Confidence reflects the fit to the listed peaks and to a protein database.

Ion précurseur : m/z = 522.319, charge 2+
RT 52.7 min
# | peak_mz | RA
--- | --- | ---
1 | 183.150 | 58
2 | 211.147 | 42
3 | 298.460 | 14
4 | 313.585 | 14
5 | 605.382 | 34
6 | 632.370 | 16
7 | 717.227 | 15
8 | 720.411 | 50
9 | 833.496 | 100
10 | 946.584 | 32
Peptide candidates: {"PLLDLFLGR": "99%"}
Calculated mass: 1042.6175 Da | Intensity explained: 84% | Peptide ends: one end was not made by the enzyme
Assigned peaks:
ion	m/z
y7	833.496
a2	183.150
y6	720.411
b2	211.147
y5	605.382
y8	946.584

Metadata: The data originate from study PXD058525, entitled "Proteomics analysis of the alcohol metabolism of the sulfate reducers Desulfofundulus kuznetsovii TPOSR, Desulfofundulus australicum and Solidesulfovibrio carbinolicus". Sample conditions: material: cells; genotype: wild type; treatment: electron donor: methanol; dose: 20 mM; medium: sulfate basal medium with cobalt and vitamin B12; time: mid-exponential phase. Proteins were digested with trypsin. Instrument: Orbitrap Exploris 480, HCD.